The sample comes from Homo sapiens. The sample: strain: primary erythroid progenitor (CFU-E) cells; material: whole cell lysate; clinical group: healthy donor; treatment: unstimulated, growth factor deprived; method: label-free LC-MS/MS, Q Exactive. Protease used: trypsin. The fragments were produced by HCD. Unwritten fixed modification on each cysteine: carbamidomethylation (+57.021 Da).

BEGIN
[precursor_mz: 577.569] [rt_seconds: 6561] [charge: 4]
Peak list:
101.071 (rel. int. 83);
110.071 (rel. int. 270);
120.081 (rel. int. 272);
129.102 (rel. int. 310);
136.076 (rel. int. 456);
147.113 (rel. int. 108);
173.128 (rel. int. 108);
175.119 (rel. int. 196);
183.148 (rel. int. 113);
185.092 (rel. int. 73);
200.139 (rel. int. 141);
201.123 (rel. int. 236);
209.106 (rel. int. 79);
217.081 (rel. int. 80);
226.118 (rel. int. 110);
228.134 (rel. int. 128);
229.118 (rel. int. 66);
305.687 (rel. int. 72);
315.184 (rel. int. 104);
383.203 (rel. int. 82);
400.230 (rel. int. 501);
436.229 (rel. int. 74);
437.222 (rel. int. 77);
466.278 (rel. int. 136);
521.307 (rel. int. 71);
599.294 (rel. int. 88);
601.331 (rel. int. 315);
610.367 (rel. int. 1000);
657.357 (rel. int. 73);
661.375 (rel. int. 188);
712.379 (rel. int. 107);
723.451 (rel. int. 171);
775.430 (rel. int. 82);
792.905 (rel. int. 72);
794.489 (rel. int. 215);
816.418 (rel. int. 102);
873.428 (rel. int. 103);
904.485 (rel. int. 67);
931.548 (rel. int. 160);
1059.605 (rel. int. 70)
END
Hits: {"VNKDSLTDLYVQHAIPLPQR": "confident, 99%"}
Mods: none
Theoretical neutral mass: 2306.2383 Da
Observed mass: 2306.247 Da
Order not shown by the fragments: V1-L6, Y10-V11, P16-L17, P18-Q19
Marked peaks: y5 (610.367), y3 (400.230), Y immonium (136.076), H immonium (110.071), int. SL (201.123), y7 (794.489), y1 (175.119), y11++ (661.375), y6 (723.451), y8 (931.548), int. VQ-CO (200.139), y8++ (466.278), int. VQ (228.134), int. PQ (226.118), int. SL-CO (173.128), b8 (873.428), Q immonium (101.071), y3-NH3 (383.203), y13++ (775.430), int. TD (217.081), int. HA (209.106), b8++ (437.222), int. VQHA (436.229), b6 (657.357), y5++ (305.687), b14++ (792.905), y9 (1059.605), int. DL (229.118)